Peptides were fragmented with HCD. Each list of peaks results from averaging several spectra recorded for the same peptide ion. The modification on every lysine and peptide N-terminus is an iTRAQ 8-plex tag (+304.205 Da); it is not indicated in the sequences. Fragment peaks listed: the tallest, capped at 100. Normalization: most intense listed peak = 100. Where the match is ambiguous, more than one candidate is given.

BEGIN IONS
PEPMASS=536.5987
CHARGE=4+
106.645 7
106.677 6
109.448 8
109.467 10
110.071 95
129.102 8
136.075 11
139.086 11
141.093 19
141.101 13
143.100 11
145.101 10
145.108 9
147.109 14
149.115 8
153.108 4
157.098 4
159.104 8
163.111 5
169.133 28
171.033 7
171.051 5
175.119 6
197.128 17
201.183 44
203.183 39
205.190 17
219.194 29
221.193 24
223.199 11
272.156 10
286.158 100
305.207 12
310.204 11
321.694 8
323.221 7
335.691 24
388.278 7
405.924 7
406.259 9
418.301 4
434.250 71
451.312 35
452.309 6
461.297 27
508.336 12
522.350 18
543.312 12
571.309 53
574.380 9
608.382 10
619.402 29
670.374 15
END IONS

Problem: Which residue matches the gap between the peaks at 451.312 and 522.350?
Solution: With a residue mass of 71.037, alanine (A) matches the gap of 71.038.

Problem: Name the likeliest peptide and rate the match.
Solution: EHVIKPVIPAK
Certainty: 99%
Could also be: none close

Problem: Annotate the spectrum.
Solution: 286.16 b2^2+ | 110.07 immonium H | 434.25 b1 | 571.31 b2 | 451.31 y1 | 619.40 y3 | 169.13 int. PV-CO | 335.69 b3^2+ | 522.35 y2 | 197.13 int. PV | 670.37 b3 | 543.31 a2 | 305.21 cleaved tag | 310.20 y3^2+ | 608.38 b5^2+ | 406.26 a1 | 405.92 b5^3+ | 452.31 y1 iso1

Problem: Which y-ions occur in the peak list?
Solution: y1, y2 and y3.